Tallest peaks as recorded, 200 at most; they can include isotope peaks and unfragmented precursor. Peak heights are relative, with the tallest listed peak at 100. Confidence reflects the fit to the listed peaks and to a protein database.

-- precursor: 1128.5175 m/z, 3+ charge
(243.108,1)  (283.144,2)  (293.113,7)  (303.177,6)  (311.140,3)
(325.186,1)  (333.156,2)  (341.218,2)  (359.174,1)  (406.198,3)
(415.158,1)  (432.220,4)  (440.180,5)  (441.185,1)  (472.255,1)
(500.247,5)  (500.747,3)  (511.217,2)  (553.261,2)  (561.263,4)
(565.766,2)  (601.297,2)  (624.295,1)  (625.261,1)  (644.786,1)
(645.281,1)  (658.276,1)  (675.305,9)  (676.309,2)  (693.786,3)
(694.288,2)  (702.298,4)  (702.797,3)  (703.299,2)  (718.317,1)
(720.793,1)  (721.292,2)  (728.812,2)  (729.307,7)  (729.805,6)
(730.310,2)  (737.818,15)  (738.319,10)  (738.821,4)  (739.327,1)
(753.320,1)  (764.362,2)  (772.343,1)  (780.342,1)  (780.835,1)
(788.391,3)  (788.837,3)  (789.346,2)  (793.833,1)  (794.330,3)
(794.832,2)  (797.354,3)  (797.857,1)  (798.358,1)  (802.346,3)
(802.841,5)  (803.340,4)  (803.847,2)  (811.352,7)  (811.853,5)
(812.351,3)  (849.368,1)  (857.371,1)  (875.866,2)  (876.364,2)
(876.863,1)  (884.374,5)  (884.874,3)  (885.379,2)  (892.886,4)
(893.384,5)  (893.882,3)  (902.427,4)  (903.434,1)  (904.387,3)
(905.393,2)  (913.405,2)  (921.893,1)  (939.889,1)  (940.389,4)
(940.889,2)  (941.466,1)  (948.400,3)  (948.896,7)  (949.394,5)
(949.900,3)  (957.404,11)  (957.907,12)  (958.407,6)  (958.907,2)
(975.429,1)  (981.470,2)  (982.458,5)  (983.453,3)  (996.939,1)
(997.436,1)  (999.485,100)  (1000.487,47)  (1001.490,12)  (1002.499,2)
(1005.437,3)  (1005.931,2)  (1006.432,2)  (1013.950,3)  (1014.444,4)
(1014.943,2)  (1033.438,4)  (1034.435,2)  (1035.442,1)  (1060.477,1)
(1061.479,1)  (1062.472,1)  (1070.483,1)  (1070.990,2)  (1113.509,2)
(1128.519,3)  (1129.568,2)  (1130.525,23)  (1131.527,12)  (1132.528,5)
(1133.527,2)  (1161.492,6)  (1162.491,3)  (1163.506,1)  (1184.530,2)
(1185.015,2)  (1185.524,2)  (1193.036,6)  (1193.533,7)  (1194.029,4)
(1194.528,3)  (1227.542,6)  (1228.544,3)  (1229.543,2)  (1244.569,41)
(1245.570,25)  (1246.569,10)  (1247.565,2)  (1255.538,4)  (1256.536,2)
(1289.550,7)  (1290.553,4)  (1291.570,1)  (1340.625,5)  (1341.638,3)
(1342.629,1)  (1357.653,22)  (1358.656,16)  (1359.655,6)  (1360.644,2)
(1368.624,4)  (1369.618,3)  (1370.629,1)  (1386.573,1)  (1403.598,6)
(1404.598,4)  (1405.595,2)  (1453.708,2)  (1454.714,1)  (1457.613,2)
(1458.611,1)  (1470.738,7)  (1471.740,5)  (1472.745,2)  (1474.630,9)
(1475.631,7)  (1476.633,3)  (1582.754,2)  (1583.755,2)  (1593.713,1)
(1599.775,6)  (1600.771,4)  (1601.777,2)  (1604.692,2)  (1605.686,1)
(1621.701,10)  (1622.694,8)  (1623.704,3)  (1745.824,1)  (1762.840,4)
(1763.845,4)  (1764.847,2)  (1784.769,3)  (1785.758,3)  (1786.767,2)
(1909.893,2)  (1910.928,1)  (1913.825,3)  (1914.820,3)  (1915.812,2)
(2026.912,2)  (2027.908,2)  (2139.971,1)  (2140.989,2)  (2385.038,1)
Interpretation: unidentified
Observed mass: 3382.531 Da

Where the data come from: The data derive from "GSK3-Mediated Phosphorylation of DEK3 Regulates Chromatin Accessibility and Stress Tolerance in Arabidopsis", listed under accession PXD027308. The sample was taken from Arabidopsis thaliana. The sample: material: seedling nuclei; time: 10 days old; genotype: DEK3 T313A-GFP (phospho-null); treatment: GFP immunoprecipitation; extract: anti-GFP pull-down of cross-linked nuclear extract. The digest was prepared with trypsin. Instrument used: Q Exactive. Fragmentation used: HCD.